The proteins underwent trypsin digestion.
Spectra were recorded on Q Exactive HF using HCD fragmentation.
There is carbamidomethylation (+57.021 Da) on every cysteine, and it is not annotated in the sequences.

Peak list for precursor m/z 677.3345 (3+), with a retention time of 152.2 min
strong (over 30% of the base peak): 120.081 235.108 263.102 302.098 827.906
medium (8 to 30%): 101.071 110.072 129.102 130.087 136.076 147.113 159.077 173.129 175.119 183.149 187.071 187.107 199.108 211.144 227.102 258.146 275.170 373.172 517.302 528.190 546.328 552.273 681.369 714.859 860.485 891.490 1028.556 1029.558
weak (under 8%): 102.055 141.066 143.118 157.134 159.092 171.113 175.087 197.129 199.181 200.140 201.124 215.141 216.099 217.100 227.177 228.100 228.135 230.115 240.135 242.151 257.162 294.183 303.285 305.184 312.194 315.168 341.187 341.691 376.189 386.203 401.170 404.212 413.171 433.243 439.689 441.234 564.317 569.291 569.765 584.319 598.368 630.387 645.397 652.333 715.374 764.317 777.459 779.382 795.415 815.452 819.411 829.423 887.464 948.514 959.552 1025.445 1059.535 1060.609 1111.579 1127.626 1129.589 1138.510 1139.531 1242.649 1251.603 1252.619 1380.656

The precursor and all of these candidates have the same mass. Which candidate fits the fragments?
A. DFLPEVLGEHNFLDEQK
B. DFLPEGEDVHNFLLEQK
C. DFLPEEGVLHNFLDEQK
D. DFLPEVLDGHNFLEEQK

B (DFLPEGEDVHNFLLEQK). Per candidate, the matched b and y ions number 10 for A, 16 for B, 11 for C and 8 for D.

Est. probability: 99%
Peak identities:
- 147.113: y_1
- 275.170: y_2
- 404.212: y_3
- 517.302: y_4
- 630.387: y_5
- 777.459: y_6
- 891.490: y_7
- 1028.556: y_8
- 1127.626: y_9
- 564.317: y_9^2+
- 1242.649: y_10
- 714.859: y_12^2+
- 779.382: y_13^2+
- 827.906: y_14^2+
- 552.273: y_14^3+
- 263.102: b_2
- 376.189: b_3
- 129.102: y_1-18
- 130.087: y_1-17
- 257.162: y_2-18
- 258.146: y_2-17
- 386.203: y_3-18
- 235.108: a_2
- 302.098: int. GED
- 401.170: int. GEDV
- 413.171: int. PEGE
- 528.190: int. PEGED
- 101.071: imm Q
- 102.055: imm E
- 110.072: imm H
- 120.081: imm F
- 1029.558: y_8 iso1